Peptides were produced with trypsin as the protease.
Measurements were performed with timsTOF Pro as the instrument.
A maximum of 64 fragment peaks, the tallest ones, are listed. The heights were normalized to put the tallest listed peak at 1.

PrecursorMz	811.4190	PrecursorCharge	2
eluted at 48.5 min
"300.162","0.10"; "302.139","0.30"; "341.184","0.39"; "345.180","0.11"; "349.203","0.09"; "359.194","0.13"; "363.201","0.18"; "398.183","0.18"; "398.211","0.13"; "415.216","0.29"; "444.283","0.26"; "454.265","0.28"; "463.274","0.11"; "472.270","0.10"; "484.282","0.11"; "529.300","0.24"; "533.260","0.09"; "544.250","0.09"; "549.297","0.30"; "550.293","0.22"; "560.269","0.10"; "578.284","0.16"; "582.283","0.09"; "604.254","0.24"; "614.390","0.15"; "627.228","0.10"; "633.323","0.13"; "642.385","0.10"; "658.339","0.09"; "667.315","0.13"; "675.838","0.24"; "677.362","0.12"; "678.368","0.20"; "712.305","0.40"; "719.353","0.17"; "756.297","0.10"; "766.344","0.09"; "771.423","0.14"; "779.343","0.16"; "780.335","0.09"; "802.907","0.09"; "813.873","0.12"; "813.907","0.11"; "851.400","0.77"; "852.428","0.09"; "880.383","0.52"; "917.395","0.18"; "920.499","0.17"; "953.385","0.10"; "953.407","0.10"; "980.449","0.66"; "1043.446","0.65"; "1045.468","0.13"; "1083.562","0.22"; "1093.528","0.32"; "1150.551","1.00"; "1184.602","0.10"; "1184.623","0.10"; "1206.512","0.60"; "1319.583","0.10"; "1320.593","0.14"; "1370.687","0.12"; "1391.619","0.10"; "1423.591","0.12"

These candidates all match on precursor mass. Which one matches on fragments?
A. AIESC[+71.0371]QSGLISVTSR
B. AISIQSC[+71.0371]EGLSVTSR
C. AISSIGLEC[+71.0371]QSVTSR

C fits best. A count of matched b and y ions gives 3 for A, 4 for B and 14 for C.

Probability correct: 99%
Peak identities:
341.18 b4-H2O
359.19 b4
363.20 y3
444.28 a5
454.27 b5-H2O
472.27 b5
529.30 b6
549.30 y5
614.39 a7
642.39 b7
667.32 y12-NH3²⁺
675.84 y12²⁺
677.36 y6
719.35 y13²⁺
771.42 b8
802.91 parent-NH3²⁺
851.40 y7
980.45 y8
1093.53 y9
1150.55 y10
Looks chimeric with: TEALYYTDDTAMAR (2+), giving b4 415.22, b5 578.28, y8 880.38, y9 1043.45, y10 1206.51